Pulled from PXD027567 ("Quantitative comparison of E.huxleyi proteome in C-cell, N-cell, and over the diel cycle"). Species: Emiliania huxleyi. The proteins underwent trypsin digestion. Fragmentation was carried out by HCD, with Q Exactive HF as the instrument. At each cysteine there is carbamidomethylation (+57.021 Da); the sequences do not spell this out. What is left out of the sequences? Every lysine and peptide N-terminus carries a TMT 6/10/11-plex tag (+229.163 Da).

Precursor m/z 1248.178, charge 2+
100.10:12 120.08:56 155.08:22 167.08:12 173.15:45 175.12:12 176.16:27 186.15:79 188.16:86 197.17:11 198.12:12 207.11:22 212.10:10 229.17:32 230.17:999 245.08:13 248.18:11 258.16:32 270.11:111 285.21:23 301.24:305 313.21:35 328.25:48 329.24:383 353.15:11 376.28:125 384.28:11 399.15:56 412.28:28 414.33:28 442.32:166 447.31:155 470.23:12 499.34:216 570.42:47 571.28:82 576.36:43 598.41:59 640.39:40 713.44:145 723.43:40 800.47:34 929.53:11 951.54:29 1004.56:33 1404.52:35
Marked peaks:
376.28  y_1 +K
447.31  y_2 +A
576.36  y_3 +E
723.43  y_4 +F
951.54  y_6 +EV
329.24  b_1 +V
442.32  b_2 +L
499.34  b_3 +G
598.41  b_4 +V
713.44  b_5 +D
800.47  b_6 +S
1004.56  b_8 +FG
929.53  b_7-H2O
301.24  a_1
414.33  a_2
570.42  a_4
155.08  int PG
245.08  int DE
270.11  int PGD
399.15  int PGDE
120.08  immonium F
230.17  cleaved tag
Proposed sequence: VLGVDSFGLSAPGDEVFEAK
Match confidence: 99%
Share of listed intensity explained: 81%
Backbone bonds with an ion: 12 of 19
Observed mass: 2494.341 Da